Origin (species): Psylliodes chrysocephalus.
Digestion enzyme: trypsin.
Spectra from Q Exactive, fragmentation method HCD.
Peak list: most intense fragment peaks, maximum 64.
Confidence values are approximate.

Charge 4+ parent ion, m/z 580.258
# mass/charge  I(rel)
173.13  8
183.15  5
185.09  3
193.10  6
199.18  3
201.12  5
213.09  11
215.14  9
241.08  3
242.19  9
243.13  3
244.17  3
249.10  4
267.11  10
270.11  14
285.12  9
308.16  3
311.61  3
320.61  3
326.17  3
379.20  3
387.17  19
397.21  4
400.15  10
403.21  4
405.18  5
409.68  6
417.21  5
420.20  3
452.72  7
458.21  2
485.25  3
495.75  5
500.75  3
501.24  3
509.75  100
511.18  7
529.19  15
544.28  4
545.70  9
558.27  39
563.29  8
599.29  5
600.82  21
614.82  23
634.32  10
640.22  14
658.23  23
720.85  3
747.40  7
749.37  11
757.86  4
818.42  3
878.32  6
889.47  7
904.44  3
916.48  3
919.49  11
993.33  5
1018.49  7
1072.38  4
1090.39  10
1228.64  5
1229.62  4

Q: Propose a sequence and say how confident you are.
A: SLFHNPHANPLPDGYEEDEH (confidence 0.99)

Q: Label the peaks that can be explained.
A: {"173.13": "a2", "185.09": "internal PD-CO", "201.12": "b2", "213.09": "internal PD", "267.11": "y2-H2O", "270.11": "internal PDG", "285.12": "y2", "320.61": "y5-H2O++", "326.17": "internal LPD", "400.15": "y3", "417.21": "b7++", "420.20": "internal NPHA", "452.72": "b8++", "485.25": "b4", "509.75": "b9++", "511.18": "y4-H2O", "529.19": "y4", "545.70": "y9++", "558.27": "b10++", "599.29": "b5", "614.82": "b11++", "640.22": "y5-H2O", "658.23": "y5", "720.85": "b13++", "749.37": "b14++", "878.32": "y7", "904.44": "b8", "1018.49": "b9", "1072.38": "y9-H2O", "1090.39": "y9"}

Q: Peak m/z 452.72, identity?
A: The peak at m/z 452.72 is the ion b8++, which here means the first 8 residues (SLFHNPHA), charge 2+.

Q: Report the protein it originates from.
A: Cytochrome c oxidase subunit (PSYICH_LOCUS3504, A0A9P0G4X6), residues 94 to 113.

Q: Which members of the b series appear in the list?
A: b2, b4, b5, b7, b8, b9, b10, b11, b13 and b14.

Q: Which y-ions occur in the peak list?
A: y2, y3, y4, y5, y7 and y9.